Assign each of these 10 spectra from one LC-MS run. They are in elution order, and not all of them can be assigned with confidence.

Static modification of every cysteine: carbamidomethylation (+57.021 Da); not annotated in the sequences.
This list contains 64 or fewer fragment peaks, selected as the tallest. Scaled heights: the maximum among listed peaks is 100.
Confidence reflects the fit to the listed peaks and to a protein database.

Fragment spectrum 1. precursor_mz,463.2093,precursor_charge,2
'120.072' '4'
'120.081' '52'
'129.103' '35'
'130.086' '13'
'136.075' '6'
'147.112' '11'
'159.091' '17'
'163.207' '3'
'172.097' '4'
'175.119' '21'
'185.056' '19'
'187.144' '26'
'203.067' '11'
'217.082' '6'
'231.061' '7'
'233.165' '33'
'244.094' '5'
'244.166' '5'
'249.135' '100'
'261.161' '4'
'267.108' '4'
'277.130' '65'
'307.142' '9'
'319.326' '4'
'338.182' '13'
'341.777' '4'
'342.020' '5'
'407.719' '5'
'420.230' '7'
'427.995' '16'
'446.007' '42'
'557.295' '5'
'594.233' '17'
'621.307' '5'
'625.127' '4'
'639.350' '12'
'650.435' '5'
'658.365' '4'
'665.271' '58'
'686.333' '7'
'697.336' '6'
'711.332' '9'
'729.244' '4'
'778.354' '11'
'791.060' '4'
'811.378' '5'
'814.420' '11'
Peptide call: unidentified
Neutral mass: 924.404 Da

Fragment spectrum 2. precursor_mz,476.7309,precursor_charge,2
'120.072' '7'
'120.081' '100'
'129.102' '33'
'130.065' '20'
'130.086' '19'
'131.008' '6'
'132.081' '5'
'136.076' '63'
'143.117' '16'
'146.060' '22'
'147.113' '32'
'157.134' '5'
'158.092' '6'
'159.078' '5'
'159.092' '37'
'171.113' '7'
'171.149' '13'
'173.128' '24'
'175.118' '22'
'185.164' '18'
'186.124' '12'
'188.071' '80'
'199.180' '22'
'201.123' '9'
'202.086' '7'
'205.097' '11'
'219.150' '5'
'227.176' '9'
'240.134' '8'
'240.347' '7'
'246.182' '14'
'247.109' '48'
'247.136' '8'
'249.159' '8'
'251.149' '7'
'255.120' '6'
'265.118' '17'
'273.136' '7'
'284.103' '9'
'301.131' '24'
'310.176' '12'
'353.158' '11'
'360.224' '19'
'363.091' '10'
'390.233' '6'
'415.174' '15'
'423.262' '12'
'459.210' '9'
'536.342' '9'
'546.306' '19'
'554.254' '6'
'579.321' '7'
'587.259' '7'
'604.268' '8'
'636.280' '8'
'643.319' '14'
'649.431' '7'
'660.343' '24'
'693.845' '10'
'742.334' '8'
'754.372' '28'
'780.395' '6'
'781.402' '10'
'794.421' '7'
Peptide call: EYNWNVK 95%
Modifications: none
Precursor mass error: +2.3 ppm
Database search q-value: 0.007
Neutral mass: 951.447 Da
Fragment assignments:
ion	m/z
y1-H2O	129.102
y1-NH3	130.086
immonium Y	136.076
y1	147.113
immonium W	159.092
y2	246.182
a2	265.118
y3	360.224
int. NWN	415.174
y4	546.306
y5-NH3	643.319
y5	660.343

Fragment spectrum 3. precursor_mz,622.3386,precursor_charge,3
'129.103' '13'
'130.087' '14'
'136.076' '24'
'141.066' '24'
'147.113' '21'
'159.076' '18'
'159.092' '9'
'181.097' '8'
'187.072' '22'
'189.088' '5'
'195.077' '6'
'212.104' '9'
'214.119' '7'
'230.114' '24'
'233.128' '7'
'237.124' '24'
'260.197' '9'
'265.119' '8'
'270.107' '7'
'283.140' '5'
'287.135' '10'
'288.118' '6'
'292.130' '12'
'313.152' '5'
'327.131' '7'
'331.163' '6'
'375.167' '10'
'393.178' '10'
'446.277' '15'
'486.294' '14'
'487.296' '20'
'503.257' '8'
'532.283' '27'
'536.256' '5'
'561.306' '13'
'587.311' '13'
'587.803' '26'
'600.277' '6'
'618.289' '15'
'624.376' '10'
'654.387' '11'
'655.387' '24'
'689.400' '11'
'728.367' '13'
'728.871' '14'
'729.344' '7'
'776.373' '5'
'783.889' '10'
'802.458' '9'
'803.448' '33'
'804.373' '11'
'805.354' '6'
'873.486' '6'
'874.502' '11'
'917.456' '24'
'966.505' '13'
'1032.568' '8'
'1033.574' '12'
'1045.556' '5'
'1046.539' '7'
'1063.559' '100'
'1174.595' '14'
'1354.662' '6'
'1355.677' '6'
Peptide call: unknown
Neutral mass: 1863.994 Da

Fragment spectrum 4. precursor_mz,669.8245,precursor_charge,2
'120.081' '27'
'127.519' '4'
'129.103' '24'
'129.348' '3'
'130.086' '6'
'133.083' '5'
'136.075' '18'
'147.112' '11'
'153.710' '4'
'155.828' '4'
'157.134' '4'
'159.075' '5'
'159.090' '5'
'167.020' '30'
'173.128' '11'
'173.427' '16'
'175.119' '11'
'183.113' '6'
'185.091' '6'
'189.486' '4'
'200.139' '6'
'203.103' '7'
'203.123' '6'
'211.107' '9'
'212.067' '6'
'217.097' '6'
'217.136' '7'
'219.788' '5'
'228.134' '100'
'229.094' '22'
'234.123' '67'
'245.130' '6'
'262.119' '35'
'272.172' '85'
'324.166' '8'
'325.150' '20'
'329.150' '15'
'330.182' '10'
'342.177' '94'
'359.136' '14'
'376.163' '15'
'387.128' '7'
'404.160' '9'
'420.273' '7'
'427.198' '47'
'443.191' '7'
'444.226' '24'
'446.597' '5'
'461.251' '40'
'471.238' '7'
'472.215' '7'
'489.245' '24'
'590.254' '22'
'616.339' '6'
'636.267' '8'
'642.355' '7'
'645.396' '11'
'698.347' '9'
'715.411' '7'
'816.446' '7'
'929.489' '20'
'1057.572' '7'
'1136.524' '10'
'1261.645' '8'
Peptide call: unknown
Neutral mass: 1337.634 Da

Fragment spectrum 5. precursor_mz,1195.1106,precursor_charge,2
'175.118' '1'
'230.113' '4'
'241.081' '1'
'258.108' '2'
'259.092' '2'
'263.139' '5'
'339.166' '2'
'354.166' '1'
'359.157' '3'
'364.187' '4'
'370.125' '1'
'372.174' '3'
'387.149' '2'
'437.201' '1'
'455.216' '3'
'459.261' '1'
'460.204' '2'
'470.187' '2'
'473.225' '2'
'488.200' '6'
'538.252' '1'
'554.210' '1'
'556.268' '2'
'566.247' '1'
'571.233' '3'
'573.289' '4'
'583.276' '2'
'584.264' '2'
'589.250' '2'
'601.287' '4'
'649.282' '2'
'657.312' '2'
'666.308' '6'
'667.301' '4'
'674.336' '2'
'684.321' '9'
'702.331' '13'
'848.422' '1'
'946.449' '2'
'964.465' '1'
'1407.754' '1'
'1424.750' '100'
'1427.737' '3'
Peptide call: unassigned
Neutral mass: 2388.207 Da

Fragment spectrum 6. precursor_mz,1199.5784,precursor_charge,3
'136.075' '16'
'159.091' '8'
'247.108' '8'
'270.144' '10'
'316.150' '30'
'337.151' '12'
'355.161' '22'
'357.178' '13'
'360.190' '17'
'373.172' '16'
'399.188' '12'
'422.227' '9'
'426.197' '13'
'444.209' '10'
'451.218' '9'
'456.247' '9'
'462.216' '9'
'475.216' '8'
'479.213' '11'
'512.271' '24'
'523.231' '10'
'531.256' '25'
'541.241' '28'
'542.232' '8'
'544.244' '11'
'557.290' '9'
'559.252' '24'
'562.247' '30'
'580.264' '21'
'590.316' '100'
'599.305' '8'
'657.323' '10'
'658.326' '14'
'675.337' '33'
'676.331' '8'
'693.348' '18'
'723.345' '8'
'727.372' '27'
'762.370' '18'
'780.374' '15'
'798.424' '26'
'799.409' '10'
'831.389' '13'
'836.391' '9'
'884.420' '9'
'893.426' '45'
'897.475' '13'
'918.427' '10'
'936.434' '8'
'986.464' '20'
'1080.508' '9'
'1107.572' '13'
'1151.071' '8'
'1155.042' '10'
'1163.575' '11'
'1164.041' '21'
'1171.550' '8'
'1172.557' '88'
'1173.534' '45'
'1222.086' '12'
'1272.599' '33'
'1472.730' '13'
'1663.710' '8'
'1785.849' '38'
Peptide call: unassigned
Neutral mass: 3595.713 Da

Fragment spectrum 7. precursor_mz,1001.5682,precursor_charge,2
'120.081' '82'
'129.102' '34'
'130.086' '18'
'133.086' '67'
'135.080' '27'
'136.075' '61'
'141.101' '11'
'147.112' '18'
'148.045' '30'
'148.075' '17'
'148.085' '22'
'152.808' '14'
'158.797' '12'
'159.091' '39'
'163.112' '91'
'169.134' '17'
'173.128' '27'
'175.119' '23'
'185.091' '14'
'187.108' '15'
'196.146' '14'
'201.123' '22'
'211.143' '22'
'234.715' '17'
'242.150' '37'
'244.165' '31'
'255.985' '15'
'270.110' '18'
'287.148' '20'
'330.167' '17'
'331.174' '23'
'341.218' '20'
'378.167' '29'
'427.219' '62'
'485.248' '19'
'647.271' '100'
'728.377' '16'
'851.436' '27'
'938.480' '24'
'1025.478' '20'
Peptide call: unknown
Neutral mass: 2001.122 Da

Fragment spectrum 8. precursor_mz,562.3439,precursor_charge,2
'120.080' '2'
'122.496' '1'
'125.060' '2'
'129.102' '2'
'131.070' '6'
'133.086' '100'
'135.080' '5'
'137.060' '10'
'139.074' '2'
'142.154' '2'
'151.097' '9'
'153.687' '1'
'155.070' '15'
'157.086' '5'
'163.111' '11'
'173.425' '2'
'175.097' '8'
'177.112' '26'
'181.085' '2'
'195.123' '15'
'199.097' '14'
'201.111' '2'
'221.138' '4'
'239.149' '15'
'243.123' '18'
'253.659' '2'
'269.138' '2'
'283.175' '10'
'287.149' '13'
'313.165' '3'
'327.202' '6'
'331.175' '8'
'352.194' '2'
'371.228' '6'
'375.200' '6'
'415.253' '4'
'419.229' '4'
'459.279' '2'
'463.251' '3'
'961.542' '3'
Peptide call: no confident match
Neutral mass: 1122.673 Da

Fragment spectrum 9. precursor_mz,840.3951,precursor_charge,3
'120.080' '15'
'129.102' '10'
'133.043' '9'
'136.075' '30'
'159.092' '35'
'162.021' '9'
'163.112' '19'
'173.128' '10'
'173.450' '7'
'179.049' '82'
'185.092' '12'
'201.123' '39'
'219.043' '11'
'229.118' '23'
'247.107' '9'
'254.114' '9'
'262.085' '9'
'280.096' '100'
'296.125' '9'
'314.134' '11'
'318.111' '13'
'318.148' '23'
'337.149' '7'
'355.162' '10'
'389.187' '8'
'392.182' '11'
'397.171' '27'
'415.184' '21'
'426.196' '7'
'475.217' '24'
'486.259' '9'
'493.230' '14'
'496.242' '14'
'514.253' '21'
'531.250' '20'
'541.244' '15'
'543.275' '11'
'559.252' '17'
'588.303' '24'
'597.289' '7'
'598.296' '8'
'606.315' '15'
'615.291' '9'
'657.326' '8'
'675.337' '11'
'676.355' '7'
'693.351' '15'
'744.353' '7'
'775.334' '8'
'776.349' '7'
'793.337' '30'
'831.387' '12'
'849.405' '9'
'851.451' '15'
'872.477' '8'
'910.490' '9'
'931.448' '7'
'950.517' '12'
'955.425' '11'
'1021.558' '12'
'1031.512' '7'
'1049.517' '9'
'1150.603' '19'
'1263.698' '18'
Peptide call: unidentified
Neutral mass: 2518.163 Da
Part of the spectrum fits: ADMVIEAVFEDLSLK/2 at m/z 840.43, with b3 318.111, y7 851.451, y8 950.517, y9 1021.558, y10 1150.603

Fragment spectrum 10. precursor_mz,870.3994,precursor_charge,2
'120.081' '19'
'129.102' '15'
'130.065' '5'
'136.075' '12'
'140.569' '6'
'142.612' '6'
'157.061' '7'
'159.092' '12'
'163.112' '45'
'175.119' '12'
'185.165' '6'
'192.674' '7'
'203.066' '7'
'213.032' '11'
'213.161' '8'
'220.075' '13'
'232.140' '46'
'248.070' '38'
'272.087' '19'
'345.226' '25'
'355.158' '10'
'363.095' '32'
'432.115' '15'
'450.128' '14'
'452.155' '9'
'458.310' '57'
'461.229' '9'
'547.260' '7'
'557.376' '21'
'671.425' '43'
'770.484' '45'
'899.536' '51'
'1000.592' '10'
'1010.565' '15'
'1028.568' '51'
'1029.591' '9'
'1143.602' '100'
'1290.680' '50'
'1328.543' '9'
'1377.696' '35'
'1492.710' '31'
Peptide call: none found
Neutral mass: 1738.784 Da

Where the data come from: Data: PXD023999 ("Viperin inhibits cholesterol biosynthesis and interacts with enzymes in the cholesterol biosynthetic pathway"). Taxonomy: Homo sapiens. The study asks how the antiviral protein viperin affects cholesterol biosynthesis and which proteins it binds. FLAG-tagged viperin or empty vector was expressed in HEK293T cells, and anti-FLAG immunoprecipitates were analysed by label-free proteomics in triplicate to define the viperin interactome. The sample: strain: HEK293T; material: cells; genotype: 3x-FLAG-viperin overexpression; treatment: anti-FLAG pull-down; extract: anti-FLAG immunoprecipitation. Enzyme: trypsin. Acquisition details: instrument Orbitrap Fusion, fragmentation HCD.